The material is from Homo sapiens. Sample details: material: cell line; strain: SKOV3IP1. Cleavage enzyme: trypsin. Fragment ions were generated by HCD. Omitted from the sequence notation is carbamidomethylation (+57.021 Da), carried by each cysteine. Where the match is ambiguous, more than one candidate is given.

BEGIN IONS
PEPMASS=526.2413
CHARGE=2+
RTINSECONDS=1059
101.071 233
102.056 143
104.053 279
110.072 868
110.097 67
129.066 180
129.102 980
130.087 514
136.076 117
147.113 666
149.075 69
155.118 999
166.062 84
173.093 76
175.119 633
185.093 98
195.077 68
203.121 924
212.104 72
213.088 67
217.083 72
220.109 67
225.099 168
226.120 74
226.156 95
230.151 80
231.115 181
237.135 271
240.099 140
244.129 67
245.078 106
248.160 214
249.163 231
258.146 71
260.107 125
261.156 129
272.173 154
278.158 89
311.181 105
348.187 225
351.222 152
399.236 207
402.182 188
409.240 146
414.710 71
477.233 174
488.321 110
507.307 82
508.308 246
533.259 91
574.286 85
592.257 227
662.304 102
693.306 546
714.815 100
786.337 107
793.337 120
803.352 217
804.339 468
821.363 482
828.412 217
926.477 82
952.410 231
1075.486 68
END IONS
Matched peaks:
y1 +K	147.11
y2 +N	261.16
y3 +S	348.19
y4 +E	477.23
y5 +D	592.26
y6 +T	693.31
y7 +Q	821.36
y8 +M	952.41
b2 +VM	231.12
y1-H2O	129.10
y1-NH3	130.09
y2-NH3	244.13
y7-H2O	803.35
y7-NH3	804.34
y7-H2O 2+	402.18
a2	203.12
Q immonium	101.07
E immonium	102.06
M immonium	104.05
Matches:
1) VMQTDESNK (confidence 0.99)
Modifications: none
Chemical formula: C41H70N12O18S
Precursor error: +2.7 ppm
Observed mass: 1050.468 Da
Order not fixed by the main ion series: none